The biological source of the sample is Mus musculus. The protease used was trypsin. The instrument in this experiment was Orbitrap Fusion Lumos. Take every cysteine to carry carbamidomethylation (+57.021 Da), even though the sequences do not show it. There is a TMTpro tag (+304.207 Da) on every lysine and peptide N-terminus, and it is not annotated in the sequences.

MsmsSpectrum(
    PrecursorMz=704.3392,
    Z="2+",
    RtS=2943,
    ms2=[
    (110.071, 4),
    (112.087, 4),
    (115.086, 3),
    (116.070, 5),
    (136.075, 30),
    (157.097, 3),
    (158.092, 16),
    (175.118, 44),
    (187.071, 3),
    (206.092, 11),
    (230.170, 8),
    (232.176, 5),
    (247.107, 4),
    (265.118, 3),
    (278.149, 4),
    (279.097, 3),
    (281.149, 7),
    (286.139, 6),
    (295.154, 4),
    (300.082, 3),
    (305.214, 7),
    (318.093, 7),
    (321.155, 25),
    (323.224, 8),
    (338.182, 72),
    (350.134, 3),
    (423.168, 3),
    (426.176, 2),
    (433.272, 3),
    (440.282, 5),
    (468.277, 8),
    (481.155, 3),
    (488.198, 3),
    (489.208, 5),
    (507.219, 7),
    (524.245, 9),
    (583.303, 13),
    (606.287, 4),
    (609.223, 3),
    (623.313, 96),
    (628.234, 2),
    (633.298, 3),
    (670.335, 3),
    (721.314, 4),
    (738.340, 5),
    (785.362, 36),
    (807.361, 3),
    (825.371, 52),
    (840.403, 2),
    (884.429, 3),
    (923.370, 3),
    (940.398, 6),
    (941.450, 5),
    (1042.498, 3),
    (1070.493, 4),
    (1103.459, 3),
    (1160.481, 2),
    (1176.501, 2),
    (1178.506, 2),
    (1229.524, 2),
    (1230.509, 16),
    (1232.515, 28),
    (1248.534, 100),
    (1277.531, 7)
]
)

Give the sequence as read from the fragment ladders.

With a charge of 2+, the precursor at m/z 704.3392 amounts to 1406.664 Da as a neutral molecule.

y ladder (C-terminus first), start = water + proton (19.018):
y1 175.118: +156.100 = R
y2 338.182: +163.064 = Y
y? 524.245: +186.063 = perhaps W, or A + D, or E + G (order unknown)
y? 623.313: +99.068 = V
y? 738.340: +115.027 = D
y? 825.371: +87.031 = S
y? 940.398: +115.027 = D
Interval from the last y ion to the full peptide (MH+): 467.27 = Y with the terminal +304.21

b series (read from the N-terminus; start 1.007, a proton):
b1 468.277: +467.270 = Y with the terminal +304.21
b2 583.303: +115.026 = D
b3 670.335: +87.032 = S
b4 785.362: +115.027 = D
b5 884.429: +99.067 = V
b6 941.450: +57.021 = G
b7 1070.493: +129.043 = E
From the last b ion up to MH+ less water: 319.17 = perhaps R + Y (order unknown)

It matches YDSDVGEYR, which is 1406.664 Da by calculation.

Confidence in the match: confident
Marked peaks: immonium R-NH3 (112.087), immonium Y (136.075), int(VG) (157.097), y1-NH3 (158.092), y1 (175.118), int(GE) (187.071), int(VGE) (286.139), int(DSD-H2O) (300.082), cleaved tag (305.214), int(DSD) (318.093), y2-NH3 (321.155), y2 (338.182), int(GEY) (350.134), a1 (440.282), b1 (468.277), y4-NH3 (507.219), y4 (524.245), b2 (583.303), y5-NH3 (606.287), y5 (623.313), b3 (670.335), y6-NH3 (721.314), y6 (738.340), b4 (785.362), y7-H2O (807.361), y7 (825.371), b5 (884.429), y8-NH3 (923.370), y8 (940.398), b6 (941.450), a7 (1042.498), b7 (1070.493)